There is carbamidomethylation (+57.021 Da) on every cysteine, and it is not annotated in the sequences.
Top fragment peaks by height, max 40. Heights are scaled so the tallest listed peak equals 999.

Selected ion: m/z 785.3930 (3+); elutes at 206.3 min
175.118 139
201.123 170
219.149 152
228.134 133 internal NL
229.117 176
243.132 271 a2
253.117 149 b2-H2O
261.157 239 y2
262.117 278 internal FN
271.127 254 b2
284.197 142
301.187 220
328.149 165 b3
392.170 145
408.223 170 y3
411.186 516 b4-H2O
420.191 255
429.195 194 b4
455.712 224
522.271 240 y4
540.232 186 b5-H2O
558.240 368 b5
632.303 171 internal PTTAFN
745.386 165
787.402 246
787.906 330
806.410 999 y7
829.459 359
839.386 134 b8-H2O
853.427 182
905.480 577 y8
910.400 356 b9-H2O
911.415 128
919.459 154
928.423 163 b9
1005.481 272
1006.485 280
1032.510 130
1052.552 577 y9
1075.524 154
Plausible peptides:
#1 (ac)-VEGTEPTTAFNLFVGNLNFNK [confident, 99%]
PTMs: acetylation on the N-terminus; Elemental formula: C107H160N26O34; Matched intensity: 60%; Neutral mass: 2353.157 Da; Order taken from the database: V1-E2, P6-A9, F10-L12, G15-L17, N20-K21

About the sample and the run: The biological source of the sample is Homo sapiens. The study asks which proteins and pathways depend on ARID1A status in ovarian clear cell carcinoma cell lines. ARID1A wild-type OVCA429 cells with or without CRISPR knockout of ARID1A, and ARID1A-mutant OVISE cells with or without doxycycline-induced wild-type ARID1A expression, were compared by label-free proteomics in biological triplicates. Experimental condition: material: cultured cells; medium: RPMI 1640 with 10% fetal calf serum. Proteolysis: trypsin. MS2 fragmentation method: HCD.